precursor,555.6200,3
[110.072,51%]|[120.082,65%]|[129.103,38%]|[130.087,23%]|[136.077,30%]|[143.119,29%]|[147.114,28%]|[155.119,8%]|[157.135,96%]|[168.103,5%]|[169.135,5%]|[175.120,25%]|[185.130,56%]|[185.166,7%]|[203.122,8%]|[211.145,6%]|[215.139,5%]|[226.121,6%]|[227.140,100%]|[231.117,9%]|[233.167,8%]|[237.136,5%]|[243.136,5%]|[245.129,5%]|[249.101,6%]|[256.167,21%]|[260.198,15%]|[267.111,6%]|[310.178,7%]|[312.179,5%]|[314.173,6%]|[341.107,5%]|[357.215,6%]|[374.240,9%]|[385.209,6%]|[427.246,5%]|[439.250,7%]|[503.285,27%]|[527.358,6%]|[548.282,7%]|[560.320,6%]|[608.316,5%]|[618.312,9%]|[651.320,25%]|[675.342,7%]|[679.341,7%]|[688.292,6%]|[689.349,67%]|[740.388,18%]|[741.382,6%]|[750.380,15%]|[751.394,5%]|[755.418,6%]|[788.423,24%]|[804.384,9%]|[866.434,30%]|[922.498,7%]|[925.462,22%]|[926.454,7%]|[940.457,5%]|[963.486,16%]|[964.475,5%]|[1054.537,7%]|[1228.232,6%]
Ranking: {"[+42.0106]-ALAALEEHVADENLK": "strong"}
Elemental formula: C72H117N19O26; Calculated monoisotopic mass: 1663.8417 Da; Protein match: Oxidoreductase-like domain-containing protein 1 (OXLD1, Q5BKU9); Position in protein: 118-132; Precursor neutral mass: 1663.838 Da
Annotation: 110.072 [H immonium] | 129.103 [y(1)-H2O+] | 130.087 [y(1)-NH3+] | 147.114 [y(1)+] | 227.140 [b(2)+] | 243.136 [y(4)-H2O++] | 256.167 [LAA internal] | 260.198 [y(2)+] | 314.173 [ALE internal] | 357.215 [y(3)-NH3+] | 374.240 [y(3)+] | 385.209 [AALE internal] | 503.285 [y(4)+] | 618.312 [y(5)+] | 675.342 [y(12)-H2O++] | 689.349 [y(6)+] | 740.388 [b(7)+] | 788.423 [y(7)+] | 925.462 [y(8)+] | 1054.537 [y(9)+]

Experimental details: Material from Homo sapiens was analysed. Digested with trypsin. Fragmentation method: HCD.